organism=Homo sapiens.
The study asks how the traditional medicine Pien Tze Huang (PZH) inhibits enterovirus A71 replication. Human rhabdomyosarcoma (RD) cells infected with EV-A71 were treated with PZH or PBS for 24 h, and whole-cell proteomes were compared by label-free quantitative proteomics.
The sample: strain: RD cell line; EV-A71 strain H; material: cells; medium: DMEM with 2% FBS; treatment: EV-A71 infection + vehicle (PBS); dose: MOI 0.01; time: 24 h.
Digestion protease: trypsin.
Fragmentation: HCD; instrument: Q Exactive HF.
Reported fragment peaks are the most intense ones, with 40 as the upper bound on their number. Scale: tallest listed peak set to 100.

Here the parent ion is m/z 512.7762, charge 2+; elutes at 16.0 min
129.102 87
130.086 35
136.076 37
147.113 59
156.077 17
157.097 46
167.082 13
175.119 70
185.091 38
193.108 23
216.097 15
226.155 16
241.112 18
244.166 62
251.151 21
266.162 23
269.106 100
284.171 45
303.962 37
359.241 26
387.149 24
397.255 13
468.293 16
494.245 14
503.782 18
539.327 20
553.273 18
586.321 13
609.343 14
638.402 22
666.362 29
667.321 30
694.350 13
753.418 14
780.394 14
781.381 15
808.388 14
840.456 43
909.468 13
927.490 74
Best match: PSSDVAALHK
Confidence in the match: high
Share of listed intensity explained: 48%; Bonds covered: 9 of 9; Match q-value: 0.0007; Specificity: one end was not made by the enzyme; Stretches of unproven order: none
Identified fragments:
mz,ion
129.102,y1-H2O
130.086,y1-NH3
147.113,y1
157.097,a2
167.082,b2-H2O
185.091,b2
266.162,y2-H2O
284.171,y2
387.149,b4
397.255,y3
468.293,y4
539.327,y5
638.402,y6
753.418,y7
840.456,y8
909.468,y9-H2O
927.490,y9